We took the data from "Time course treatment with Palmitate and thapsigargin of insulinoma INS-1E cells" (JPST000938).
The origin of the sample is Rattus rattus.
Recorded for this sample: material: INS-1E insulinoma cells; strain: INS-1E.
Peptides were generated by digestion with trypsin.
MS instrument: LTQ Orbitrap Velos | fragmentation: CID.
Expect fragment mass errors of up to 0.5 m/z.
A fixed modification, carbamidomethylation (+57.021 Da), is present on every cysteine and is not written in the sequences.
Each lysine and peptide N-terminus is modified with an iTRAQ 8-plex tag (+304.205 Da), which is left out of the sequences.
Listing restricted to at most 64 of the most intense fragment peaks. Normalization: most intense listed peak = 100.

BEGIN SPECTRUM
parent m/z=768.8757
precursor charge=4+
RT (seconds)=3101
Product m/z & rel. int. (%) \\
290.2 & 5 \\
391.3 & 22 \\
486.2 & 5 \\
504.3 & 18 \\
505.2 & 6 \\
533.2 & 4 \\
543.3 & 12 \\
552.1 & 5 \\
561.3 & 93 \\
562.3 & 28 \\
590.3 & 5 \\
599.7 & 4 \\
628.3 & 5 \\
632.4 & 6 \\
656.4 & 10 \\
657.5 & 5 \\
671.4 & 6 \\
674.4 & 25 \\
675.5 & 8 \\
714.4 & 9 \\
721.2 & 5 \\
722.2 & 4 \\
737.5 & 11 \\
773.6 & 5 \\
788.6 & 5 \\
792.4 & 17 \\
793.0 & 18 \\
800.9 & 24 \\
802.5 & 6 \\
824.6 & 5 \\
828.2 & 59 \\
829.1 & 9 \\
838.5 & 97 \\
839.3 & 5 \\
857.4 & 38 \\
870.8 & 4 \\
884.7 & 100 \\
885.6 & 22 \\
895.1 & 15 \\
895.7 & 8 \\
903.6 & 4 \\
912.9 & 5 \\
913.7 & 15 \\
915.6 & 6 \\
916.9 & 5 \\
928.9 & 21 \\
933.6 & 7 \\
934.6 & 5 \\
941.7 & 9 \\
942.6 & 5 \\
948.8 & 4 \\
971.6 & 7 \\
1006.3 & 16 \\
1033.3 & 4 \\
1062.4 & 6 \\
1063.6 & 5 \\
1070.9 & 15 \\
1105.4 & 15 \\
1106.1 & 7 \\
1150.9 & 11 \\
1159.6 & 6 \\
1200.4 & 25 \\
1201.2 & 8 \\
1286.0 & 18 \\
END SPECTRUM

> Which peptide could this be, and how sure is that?
  FARPCTQM[+15.9949]EAAAIGGEECVLGLTDR - secure, 99%

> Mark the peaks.
290.2: y2, 391.3: y3, 486.2: y4-H2O, 504.3: y4, 505.2: y4 iso1, 543.3: y5-H2O, 561.3: y5, 562.3: y5 iso1, 656.4: y6-H2O, 657.5: y6-H2O iso1, 674.4: y6, 675.5: y6 iso1, 773.6: y7, 792.4: b11^2, 828.2: b12^2, 884.7: b13^2, 912.9: b14^2, 915.6: y8-H2O, 933.6: y8, 934.6: y8 iso1, 941.7: b15^2, 1006.3: b16^2, 1070.9: b17^2, 1150.9: b18^2, 1200.4: b19^2

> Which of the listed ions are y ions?
y2, y3, y4, y5, y6, y7 and y8.

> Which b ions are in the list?
b11, b12, b13, b14, b15, b16, b17, b18 and b19.

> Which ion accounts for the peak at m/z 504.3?
m/z: 504.3 | Ion: y4 | Description: the last 4 residues (LTDR), charge 1+